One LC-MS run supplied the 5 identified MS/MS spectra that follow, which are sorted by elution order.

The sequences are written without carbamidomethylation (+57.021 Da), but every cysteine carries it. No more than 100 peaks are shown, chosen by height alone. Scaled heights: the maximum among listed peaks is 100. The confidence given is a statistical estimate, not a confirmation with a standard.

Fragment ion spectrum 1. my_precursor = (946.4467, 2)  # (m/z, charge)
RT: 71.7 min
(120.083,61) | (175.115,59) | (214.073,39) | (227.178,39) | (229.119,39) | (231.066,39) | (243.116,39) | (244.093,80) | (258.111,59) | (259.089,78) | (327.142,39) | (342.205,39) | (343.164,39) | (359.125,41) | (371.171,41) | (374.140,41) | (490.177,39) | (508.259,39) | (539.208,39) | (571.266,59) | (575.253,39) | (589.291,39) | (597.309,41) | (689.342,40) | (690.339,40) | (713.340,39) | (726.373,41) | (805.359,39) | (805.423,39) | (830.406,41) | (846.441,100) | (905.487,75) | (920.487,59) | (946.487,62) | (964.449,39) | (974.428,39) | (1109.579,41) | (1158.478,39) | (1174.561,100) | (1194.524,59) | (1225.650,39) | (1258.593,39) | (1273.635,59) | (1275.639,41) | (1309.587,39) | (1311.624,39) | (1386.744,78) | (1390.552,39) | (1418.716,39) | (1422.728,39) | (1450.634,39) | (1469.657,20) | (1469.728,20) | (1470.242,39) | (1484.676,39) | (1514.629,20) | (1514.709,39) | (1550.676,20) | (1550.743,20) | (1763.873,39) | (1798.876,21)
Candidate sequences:
1) LLDGGDFKLQDAIDDQE | probable
Theoretical neutral mass: 1890.8847 Da
Share of listed intensity explained: 27%
Precursor neutral mass: 1890.879 Da
Peaks accounted for: b8 = 846.441, y10 = 1174.561, y2-NH3 = 259.089, b13 = 1386.744, imm. F = 120.083, y2-H2O = 258.111, b6 = 571.266, b12 = 1273.635, b2 = 227.178, b3 = 342.205, int. LDGG = 343.164, y14 = 1550.676

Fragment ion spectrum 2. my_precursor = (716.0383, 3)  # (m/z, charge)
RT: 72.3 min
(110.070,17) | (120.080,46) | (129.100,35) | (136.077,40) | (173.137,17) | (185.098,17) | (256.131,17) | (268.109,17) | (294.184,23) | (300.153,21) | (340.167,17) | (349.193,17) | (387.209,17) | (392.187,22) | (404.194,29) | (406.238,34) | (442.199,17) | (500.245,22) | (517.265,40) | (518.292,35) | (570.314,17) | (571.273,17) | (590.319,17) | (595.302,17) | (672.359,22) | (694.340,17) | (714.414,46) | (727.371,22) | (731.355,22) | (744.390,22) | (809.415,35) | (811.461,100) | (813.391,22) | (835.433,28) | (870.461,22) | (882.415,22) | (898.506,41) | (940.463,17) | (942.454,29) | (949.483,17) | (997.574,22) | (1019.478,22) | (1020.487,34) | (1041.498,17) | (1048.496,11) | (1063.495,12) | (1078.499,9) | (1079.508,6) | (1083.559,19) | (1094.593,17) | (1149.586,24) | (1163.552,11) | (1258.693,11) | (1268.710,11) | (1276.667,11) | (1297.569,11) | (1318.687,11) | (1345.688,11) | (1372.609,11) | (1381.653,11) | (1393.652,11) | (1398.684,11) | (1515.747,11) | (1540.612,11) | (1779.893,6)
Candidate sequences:
1) VSSLDSFGNLEVSPPVTVNGK | probable
Theoretical neutral mass: 2145.0954 Da
Share of listed intensity explained: 29%
Precursor neutral mass: 2145.093 Da
Peaks accounted for: y8 = 811.461, imm. F = 120.080, y7 = 714.414, y9 = 898.506, y5 = 518.292, y8²⁺ = 406.238, b10 = 1020.487, y10 = 997.574, b3-H2O = 256.131, y7-NH3²⁺ = 349.193, b6-H2O = 571.273

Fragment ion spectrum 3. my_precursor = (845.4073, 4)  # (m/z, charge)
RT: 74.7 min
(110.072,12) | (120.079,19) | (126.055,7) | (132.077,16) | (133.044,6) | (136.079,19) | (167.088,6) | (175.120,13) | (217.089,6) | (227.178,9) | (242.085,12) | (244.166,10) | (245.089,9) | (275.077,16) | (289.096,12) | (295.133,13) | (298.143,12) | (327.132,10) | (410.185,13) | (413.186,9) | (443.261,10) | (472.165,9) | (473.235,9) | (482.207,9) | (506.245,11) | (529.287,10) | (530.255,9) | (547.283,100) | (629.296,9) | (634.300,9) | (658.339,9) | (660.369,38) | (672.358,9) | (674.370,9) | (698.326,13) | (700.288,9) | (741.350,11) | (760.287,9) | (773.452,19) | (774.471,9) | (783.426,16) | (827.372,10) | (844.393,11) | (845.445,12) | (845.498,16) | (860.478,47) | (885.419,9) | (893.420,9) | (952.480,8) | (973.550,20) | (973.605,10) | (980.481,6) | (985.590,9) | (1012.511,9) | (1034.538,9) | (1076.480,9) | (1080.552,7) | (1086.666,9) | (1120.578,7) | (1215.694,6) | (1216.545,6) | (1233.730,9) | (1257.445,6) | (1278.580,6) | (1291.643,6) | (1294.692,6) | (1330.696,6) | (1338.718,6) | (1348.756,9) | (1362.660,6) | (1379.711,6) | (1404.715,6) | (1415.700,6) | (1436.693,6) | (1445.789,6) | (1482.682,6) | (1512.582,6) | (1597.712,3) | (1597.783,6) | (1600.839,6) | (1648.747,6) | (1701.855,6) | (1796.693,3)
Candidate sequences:
1) NCQSLDSNLASAHNKM[Oxidation]ENDFLLSLLPSSTR | probable
Theoretical neutral mass: 3377.5980 Da
Share of listed intensity explained: 38%
Precursor neutral mass: 3377.600 Da
Peaks accounted for: y5 = 547.283, y8 = 860.478, y6 = 660.369, y9 = 973.550, imm. F = 120.079, y7 = 773.452, b2 = 275.077, y1 = 175.120, imm. H = 110.072, b4-H2O = 472.165, y5-NH3 = 530.255, y10 = 1086.666, y11 = 1233.730, y12 = 1348.756, imm. C(cam) = 133.044, y11-H2O = 1215.694, y26-NH3²⁺ = 1436.693, y13-NH3 = 1445.789

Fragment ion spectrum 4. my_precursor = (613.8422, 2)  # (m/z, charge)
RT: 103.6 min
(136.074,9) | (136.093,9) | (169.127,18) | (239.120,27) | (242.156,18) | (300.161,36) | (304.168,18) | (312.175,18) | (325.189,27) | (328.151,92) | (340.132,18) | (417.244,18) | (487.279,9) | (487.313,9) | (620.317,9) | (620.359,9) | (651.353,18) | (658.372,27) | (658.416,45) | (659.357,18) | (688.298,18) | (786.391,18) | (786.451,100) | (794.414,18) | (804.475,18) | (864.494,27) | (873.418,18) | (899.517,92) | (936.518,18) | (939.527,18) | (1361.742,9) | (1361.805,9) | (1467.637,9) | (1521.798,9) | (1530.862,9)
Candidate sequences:
1) [Acetyl]-ADVLQQILER | probable
Theoretical neutral mass: 1225.6667 Da
Share of listed intensity explained: 40%
Precursor neutral mass: 1225.670 Da
Peaks accounted for: y6 = 786.451, y7 = 899.517, b3 = 328.151, a3 = 300.161, y3 = 417.244

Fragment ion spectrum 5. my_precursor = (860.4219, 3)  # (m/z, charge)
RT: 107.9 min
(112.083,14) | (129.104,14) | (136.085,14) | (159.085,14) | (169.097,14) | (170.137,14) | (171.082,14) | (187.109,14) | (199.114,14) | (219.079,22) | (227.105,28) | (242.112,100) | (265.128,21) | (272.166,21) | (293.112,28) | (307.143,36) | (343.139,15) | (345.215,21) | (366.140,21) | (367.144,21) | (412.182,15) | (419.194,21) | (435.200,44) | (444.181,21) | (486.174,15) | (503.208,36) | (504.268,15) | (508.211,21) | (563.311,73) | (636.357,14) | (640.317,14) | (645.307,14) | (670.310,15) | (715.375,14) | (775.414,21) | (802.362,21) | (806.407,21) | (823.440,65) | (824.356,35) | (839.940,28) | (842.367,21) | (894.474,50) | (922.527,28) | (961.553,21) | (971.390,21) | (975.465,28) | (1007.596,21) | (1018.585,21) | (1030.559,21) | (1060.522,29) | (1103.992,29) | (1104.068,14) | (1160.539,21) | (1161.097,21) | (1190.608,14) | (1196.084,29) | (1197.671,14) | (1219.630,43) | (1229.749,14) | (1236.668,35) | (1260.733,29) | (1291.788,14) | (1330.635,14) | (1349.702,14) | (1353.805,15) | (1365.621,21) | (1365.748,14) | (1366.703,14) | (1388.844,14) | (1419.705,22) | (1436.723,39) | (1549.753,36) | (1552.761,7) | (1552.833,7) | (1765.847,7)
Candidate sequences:
1) STAISMFYELAENDLAFIKQCK | probable
Theoretical neutral mass: 2578.2447 Da
Share of listed intensity explained: 30%
Precursor neutral mass: 2578.244 Da
Peaks accounted for: b3-H2O = 242.112, y6 = 823.440, y7 = 894.474, y3 = 435.200, y10-NH3 = 1219.630, y12 = 1436.723, y2 = 307.143, y17²⁺ = 1060.522, y20²⁺ = 1196.084, y14²⁺ = 839.940, y12-NH3 = 1419.705, y13²⁺ = 775.414, y6-NH3 = 806.407

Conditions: Sampled organism(s): Cyprinus carpio. The study examines how common carp skin mucus proteins change after exposure to the ciliate parasite Ichthyophthirius multifiliis. Fish were exposed by cohabitation with naturally infected gourami, and their skin mucus was sampled at 1 and 9 days post-exposure, alongside non-exposed controls (3 fish per group). Sample details: material: skin mucus; treatment: non-exposed control; group: non-exposed control. Digestion enzyme: trypsin. Data were collected on TripleTOF 5600.